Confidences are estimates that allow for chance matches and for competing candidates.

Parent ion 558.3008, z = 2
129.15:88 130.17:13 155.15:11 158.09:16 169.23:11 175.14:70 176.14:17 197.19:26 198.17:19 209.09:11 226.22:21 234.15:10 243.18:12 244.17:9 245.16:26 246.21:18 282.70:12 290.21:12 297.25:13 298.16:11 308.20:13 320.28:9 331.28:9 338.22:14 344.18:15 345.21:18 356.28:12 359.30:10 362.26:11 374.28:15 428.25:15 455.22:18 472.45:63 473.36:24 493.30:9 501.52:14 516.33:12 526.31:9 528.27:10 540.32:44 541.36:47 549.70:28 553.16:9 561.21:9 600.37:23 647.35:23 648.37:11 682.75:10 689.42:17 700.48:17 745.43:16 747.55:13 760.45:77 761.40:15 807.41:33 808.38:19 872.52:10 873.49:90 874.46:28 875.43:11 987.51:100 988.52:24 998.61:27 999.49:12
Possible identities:
#1 KNIC[Carbamidomethyl]QPVTR, probability 99%
Mods: carbamidomethylation on C4
Formula: C46H82N16O14S
Calculated monoisotopic mass: 1114.5917 Da
Precursor mass error: -4.2 ppm
Bond coverage: 6 of 8
Residues the ladder does not order: P6-T8
Annotated peaks: 175.14 is y1, 472.45 is y4, 600.37 is y5, 760.45 is y6, 873.49 is y7, 987.51 is y8, 243.18 is b2, 356.28 is b3, 516.33 is b4, 158.09 is y1-NH3, 226.22 is b2-NH3, 338.22 is b3-H2O, 473.36 is y4 13C, 761.40 is y6 13C, 874.46 is y7 13C, 988.52 is y8 13C

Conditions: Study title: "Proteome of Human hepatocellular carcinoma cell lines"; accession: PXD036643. The biological material was derived from Homo sapiens. Sample conditions: run type: fraction series; strain: HCCLM3; material: cultured cells; health: hepatocellular carcinoma; medium: DMEM with 10% fetal bovine serum; extract: whole-cell lysate tryptic peptides, high-pH reversed-phase fractionated; fraction: 3. Digest: trypsin. Instrument: Q Exactive HF (fragmentation by HCD). Fragments were measured at unit resolution, so match them within 0.5 m/z.